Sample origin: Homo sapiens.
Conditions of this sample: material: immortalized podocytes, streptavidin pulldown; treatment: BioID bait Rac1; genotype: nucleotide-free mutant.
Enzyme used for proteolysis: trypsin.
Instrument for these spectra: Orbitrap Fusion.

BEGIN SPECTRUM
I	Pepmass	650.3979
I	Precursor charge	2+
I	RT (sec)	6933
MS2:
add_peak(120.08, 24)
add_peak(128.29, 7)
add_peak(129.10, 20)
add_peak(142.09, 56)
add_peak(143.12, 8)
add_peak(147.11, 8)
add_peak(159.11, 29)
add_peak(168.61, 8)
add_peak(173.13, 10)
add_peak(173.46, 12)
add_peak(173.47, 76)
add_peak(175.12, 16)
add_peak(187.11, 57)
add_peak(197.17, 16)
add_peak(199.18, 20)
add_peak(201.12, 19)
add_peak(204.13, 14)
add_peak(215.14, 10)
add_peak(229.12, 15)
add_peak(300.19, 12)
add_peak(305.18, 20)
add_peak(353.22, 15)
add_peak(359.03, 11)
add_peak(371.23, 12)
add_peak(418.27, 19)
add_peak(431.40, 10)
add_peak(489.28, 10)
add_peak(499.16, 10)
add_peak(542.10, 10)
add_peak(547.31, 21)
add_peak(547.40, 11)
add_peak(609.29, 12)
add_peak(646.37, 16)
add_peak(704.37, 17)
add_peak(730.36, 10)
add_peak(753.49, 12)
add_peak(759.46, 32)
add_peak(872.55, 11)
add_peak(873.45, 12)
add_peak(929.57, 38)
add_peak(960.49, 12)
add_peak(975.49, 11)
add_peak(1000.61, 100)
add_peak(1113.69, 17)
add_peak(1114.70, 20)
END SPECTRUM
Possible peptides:
1. K(cm)LAGILVELTGK (75%)
Annotated peaks:
y10+: 1000.61
y2-NH3+: 187.11
y9+: 929.57
y7+: 759.46
a1+: 159.11
y5+: 547.31
y1-H2O+: 129.10
y3+: 305.18
y11+ M+1: 1114.70
int. VE-CO: 201.12
y4+: 418.27
y11+: 1113.69
y6+: 646.37
int. VE: 229.12
b3-H2O+: 353.22
y2+: 204.13
b7+: 753.49
b3+: 371.23
b2+: 300.19
y8+: 872.55
int. LT: 215.14
y1+: 147.11